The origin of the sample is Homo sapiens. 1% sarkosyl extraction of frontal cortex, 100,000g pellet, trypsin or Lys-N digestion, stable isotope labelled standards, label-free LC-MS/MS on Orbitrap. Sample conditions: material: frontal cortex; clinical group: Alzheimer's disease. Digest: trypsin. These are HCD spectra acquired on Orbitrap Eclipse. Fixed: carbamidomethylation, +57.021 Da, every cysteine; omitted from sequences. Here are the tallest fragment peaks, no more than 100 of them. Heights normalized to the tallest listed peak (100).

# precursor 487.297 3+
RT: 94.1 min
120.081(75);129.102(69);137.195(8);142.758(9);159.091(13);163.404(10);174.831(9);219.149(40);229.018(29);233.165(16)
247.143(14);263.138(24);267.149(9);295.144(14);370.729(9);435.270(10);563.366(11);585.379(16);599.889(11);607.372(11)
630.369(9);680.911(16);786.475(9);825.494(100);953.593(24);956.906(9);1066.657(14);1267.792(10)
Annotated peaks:
120.081,immonium F
219.149,a2
247.143,b2
263.138,y2
267.149,int FF-CO
295.144,int FF
563.366,int PLRPV
607.372,y10++
680.911,y11++
825.494,y7
953.593,y8
1066.657,y9
ID: VFFLKPLRPVPF - very high, 99%
Modifications: none | Molecular formula: C76H114N16O13 | Calculated mass: 1458.8751 Da | Backbone bonds with an ion: 6 of 11 | Neutral mass: 1458.869 Da | Cleavage: one end was not made by the enzyme | Residues whose order the peaks leave open: P6-V10, P11-F12